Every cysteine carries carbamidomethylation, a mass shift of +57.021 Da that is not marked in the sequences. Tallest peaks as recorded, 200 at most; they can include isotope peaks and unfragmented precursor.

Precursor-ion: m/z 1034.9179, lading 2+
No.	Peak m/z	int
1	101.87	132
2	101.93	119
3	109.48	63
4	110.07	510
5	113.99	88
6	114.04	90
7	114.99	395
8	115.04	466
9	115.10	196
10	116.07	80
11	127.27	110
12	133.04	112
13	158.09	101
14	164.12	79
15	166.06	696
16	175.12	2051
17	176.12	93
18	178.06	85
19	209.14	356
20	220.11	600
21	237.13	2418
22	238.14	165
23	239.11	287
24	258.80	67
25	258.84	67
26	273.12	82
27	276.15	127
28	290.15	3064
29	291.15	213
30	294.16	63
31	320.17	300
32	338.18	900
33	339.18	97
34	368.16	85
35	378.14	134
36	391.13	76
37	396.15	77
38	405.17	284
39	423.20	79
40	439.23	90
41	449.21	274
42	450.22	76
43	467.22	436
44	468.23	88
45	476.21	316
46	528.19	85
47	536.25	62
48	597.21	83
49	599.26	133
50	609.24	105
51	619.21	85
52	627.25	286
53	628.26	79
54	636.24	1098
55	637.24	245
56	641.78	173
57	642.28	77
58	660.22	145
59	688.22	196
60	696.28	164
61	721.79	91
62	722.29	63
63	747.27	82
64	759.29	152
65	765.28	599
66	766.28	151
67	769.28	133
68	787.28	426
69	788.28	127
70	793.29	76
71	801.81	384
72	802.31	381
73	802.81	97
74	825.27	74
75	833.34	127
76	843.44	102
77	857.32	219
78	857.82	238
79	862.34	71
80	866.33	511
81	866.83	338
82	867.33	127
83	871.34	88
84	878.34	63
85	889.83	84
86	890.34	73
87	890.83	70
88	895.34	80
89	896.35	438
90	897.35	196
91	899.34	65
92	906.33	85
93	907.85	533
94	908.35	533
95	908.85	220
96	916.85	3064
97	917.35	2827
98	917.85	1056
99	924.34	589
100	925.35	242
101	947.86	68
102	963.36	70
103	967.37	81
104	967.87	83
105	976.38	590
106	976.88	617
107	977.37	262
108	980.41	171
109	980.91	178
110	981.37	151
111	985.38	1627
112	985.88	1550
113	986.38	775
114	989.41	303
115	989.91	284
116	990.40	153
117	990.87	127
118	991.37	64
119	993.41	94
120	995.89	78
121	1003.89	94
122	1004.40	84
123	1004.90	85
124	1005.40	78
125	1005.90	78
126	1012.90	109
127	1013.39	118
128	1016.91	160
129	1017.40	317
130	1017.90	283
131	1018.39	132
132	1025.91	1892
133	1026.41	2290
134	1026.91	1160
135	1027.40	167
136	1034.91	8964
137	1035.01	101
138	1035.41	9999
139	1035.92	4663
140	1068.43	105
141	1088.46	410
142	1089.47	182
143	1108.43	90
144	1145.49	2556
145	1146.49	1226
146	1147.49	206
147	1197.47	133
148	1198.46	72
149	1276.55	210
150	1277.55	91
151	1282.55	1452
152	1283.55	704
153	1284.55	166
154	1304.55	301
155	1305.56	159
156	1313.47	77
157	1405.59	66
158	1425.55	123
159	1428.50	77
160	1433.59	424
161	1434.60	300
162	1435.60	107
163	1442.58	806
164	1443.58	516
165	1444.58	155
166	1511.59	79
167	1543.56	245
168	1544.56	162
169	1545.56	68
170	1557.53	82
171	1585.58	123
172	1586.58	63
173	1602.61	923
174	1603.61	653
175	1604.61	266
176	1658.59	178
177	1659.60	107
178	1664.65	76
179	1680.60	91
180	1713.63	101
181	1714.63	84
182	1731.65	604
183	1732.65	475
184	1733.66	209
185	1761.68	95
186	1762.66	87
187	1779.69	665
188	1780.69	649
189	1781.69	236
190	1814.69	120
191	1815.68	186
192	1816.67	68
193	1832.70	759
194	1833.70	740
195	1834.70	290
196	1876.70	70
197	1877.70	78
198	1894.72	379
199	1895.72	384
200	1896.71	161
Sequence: VHTECCHGD[Dehydrated]LLECADDR [85%]; alternatively something else [15%]
Molecular formula: C81H125N27O31S3; Theoretical neutral mass: 2067.8197 Da; Error: +0.8 ppm; Matched intensity: 89%; Bond coverage: 14 of 16; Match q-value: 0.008; From protein: Albumin (ALB, P02768); Residues: 265-281
Peak labels:
Imm-H	110.07
Imm-C(cam)	133.04
y1-NH3	158.09
y1	175.12
y1 iso1	176.12
a2	209.14
b2	237.13
b2 iso1	238.14
internal HT	239.11
y2-NH3	273.12
y2	290.15
y2 iso1	291.15
b3-H2O	320.17
b3	338.18
b3 iso1	339.18
internal HTE	368.16
internal TEC	391.13
y3	405.17
a4	439.23
b4-H2O	449.21
b4-H2O iso1	450.22
b4	467.22
b4 iso1	468.23
y4	476.21
internal HTEC	528.19
a5	599.26
b5-H2O	609.24
y5-NH3	619.21
b5	627.25
b5 iso1	628.26
y5	636.24
y5 iso1	637.24
y11++	641.78
y11++ iso1	642.28
y12++	721.79
y12++ iso1	722.29
y6-H2O	747.27
a6	759.29
y6	765.28
y6 iso1	766.28
b6-H2O	769.28
b6	787.28
b6 iso1	788.28
y13-NH3++	793.29
y13++	801.81
y13++ iso1	802.31
y13++ iso2	802.81
y14-H2O++	857.32
y14-H2O++ iso1	857.82
y14++	866.33
y14++ iso1	866.83
y14++ iso2	867.33
a7	896.35
a7 iso1	897.35
b7-H2O	906.33
y15-H2O++	907.85
y15-H2O++ iso1	908.35
y15-H2O++ iso2	908.85
y15++	916.85
y15++ iso1	917.35
y15++ iso2	917.85
b7	924.34
b7 iso1	925.35
b16++	947.86
b8-H2O	963.36
y16-H2O++	976.38
y16-H2O++ iso1	976.88
y16-H2O++ iso2	977.37
b8	981.37
y16++	985.38
y16++ iso1	985.88
y16++ iso2	986.38
p-H2O++	1025.91
p-H2O++ iso1	1026.41
p-H2O++ iso2	1026.91
p++	1034.91
p++ iso1	1035.41
p++ iso2	1035.92
y9	1088.46
y9 iso1	1089.47
y10	1145.49
y10 iso1	1146.49
y10 iso2	1147.49
a11	1276.55
a11 iso1	1277.55
y11	1282.55
y11 iso1	1283.55
y11 iso2	1284.55
b11	1304.55
b11 iso1	1305.56
y12-NH3	1425.55
b12	1433.59
b12 iso1	1434.60
b12 iso2	1435.60
y12	1442.58
y12 iso1	1443.58
y12 iso2	1444.58
y13-NH3	1585.58
y13-NH3 iso1	1586.58
y13	1602.61
y13 iso1	1603.61
y13 iso2	1604.61
b14	1664.65
y14-H2O	1713.63
y14-H2O iso1	1714.63
y14	1731.65
y14 iso1	1732.65
y14 iso2	1733.66
b15-H2O	1761.68
b15	1779.69
b15 iso1	1780.69
b15 iso2	1781.69
y15-H2O	1814.69
y15-NH3	1815.68
y15-NH3 iso1	1816.67
y15	1832.70
y15 iso1	1833.70
y15 iso2	1834.70
b16-H2O	1876.70
b16-H2O iso1	1877.70
b16	1894.72
b16 iso1	1895.72
b16 iso2	1896.71

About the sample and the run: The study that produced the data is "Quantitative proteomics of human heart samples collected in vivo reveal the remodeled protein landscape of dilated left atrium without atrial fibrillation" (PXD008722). Species of origin: Homo sapiens. Protease used: trypsin. Instrument: Q Exactive (fragmentation by HCD).